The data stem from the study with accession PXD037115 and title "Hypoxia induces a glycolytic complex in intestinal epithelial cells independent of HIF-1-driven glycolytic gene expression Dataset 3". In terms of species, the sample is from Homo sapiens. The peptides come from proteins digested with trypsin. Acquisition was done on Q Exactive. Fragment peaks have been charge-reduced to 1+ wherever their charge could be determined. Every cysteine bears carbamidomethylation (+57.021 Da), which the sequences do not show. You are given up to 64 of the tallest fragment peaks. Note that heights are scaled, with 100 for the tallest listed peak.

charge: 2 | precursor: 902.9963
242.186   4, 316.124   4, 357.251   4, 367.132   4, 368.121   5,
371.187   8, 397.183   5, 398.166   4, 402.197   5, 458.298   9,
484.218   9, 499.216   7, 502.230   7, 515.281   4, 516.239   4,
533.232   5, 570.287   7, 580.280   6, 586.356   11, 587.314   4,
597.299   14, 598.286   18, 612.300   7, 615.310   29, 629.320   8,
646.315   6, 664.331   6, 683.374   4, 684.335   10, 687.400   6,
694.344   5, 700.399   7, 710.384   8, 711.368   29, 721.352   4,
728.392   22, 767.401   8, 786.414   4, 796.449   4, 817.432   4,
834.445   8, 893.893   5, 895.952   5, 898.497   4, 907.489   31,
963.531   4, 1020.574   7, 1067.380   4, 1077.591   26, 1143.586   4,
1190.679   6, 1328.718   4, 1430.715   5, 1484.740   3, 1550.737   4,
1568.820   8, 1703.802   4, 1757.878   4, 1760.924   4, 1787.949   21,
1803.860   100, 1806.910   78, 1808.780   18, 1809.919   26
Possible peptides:
  VNNSSLIGLGYTQTLKP [0.99]
Mods: none
Molecular formula: C80H133N21O26
Theoretical neutral mass: 1803.9731 Da
Error: +2.8 ppm
Intensity explained: 41%
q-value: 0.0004
Neutral mass: 1803.978 Da
Cleavage: one end was not made by the enzyme
What each peak is: int(NNS) at 316.12, y3+ at 357.25, b4-H2O+ at 397.18, b4-NH3+ at 398.17, int(NSSL) at 402.20, y4+ at 458.30, b5-H2O+ at 484.22, b5+ at 502.23, y5+ at 586.36, a6+ at 587.31, b6-H2O+ at 597.30, b6-NH3+ at 598.29, b6+ at 615.31, y6+ at 687.40, a7+ at 700.40, b7-H2O+ at 710.38, b7-NH3+ at 711.37, b7+ at 728.39, b8-H2O+ at 767.40, y15++ at 796.45, b9+ at 898.50, y8+ at 907.49, y9+ at 1020.57, y10+ at 1077.59, y11+ at 1190.68, b14-H2O+ at 1430.72